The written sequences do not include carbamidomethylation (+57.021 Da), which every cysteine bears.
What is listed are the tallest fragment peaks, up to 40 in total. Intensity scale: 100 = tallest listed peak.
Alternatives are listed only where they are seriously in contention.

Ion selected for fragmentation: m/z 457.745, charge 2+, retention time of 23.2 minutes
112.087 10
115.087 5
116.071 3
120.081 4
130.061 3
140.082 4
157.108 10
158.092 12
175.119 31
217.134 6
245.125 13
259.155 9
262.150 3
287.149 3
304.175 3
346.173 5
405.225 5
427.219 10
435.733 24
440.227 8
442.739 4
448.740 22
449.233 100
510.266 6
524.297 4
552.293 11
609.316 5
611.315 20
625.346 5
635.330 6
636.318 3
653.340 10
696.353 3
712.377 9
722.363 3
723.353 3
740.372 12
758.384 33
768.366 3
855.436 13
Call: RFTFTSR
Certainty: 99%
Next best: none
Monoisotopic mass: 913.4770 Da
Backbone bonds with an ion: 6 of 6
What each peak is:
175.12	y1
262.15	y2
510.27	y4
611.32	y5
758.38	y6
304.18	b2
405.23	b3
552.29	b4
653.34	b5
740.37	b6
157.11	y1-H2O
158.09	y1-NH3
245.13	y2-NH3
346.17	y3-NH3
287.15	b2-NH3
635.33	b5-H2O
636.32	b5-NH3
722.36	b6-H2O
524.30	a4
625.35	a5
712.38	a6
448.74	precursor-H2O++
449.23	precursor-NH3++
112.09	imm(R-NH3)
120.08	imm(F)

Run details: Sample conditions: run type: standard. Fragmentation = HCD. Source: synthetic peptides.